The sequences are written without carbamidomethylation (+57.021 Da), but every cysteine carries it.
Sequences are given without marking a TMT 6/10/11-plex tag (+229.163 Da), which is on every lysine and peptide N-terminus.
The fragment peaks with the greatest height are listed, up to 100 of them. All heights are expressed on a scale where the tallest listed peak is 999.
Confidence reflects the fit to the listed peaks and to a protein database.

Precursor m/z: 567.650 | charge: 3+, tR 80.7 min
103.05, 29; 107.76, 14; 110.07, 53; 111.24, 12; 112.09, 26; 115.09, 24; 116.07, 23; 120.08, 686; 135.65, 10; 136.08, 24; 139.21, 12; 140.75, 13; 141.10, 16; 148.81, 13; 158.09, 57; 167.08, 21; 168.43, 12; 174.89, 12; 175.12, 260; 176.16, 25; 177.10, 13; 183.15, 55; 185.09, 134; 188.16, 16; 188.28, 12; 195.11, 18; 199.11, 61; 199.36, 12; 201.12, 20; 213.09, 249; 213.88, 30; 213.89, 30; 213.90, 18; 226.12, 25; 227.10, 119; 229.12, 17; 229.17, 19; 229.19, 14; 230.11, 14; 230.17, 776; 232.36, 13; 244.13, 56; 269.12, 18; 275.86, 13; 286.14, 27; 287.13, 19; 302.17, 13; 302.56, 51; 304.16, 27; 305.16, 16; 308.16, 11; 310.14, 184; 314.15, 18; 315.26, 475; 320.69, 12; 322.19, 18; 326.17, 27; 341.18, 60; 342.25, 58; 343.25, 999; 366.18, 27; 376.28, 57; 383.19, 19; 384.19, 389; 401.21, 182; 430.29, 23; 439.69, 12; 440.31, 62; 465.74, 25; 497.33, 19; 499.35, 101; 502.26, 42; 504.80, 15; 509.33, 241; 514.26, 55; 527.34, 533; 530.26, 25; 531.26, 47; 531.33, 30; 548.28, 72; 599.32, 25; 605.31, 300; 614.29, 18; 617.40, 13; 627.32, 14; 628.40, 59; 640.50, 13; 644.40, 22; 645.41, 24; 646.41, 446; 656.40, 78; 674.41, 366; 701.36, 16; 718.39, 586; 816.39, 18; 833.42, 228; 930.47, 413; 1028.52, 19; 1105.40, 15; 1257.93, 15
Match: IPSFPPDLGFPER
Est. probability: 99%
Modified residues: only the fixed ones
Formula: C78[13C]4H122N17[15N]O21
Calculated monoisotopic mass: 1699.9136 Da
Share of listed intensity explained: 86%
Bond coverage: 12 of 12
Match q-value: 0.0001
Marked peaks:
- 112.09: immonium R-NH3
- 120.08: immonium F
- 158.09: y1-NH3
- 167.08: internal PS-H2O
- 175.12: y1
- 185.09: internal PS
- 195.11: internal PP
- 199.11: internal PE-CO
- 201.12: internal DL-CO
- 213.09: internal PD
- 227.10: internal PE
- 229.12: internal DL
- 230.17: intact tag
- 286.14: internal DLG
- 287.13: y2-NH3
- 304.16: y2
- 310.14: internal PPD
- 315.26: a1
- 326.17: internal PDL
- 343.25: b1
- 383.19: internal PDLG
- 384.19: y3-NH3
- 401.21: y3
- 440.31: b2
- 465.74: y8²⁺
- 499.35: a3
- 509.33: b3-H2O
- 514.26: y9²⁺
- 527.34: b3
- 530.26: internal PDLGF
- 531.26: y4-NH3
- 548.28: y4
- 605.31: y5
- 627.32: internal PPDLGF
- 646.41: a4
- 656.40: b4-H2O
- 674.41: b4
- 701.36: y6-NH3
- 718.39: y6
- 816.39: y7-NH3
- 833.42: y7
- 930.47: y8

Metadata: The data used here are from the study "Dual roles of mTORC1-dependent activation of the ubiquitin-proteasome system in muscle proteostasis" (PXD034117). Sample from Mus musculus. Cleaved with trypsin. These spectra were measured on Q Exactive HF.